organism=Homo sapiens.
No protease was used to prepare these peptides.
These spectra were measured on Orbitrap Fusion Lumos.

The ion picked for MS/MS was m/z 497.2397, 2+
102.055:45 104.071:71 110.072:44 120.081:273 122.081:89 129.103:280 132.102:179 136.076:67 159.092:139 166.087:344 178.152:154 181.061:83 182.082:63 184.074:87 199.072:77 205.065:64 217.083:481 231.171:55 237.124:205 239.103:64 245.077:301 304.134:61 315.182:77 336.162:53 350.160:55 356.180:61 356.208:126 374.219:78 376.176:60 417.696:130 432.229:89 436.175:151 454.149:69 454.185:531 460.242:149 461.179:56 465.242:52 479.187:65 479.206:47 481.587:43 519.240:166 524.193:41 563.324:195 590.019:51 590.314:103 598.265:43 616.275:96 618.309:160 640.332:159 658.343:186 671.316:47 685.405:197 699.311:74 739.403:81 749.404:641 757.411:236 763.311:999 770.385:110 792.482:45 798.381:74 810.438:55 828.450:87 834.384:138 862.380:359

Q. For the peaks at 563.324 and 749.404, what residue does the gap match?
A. Subtraction gives 186.080, which matches the residue mass of tryptophan (W) (186.079).

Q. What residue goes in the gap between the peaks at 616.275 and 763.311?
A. Gap 147.036: methionine (M) with oxidation, residue mass 147.035.

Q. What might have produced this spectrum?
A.
1. DEWKGM[+15.9949]VL (confident)

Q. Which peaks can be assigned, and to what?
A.
- 102.055: imm. E
- 132.102: y1
- 159.092: imm. W
- 217.083: a2
- 231.171: y2
- 245.077: b2
- 304.134: internal-GM[+15.9949]V
- 432.229: internal-KGM[+15.9949]V
- 465.242: precursor-CH4SO++
- 519.240: internal-WKGM[+15.9949]
- 563.324: y5
- 598.265: b5-H2O
- 616.275: b5
- 685.405: y6-CH4SO
- 699.311: b6-CH4SO
- 749.404: y6
- 763.311: b6
- 798.381: b7-CH4SO
- 834.384: a7
- 862.380: b7

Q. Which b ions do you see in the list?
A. b2, b5, b6 and b7.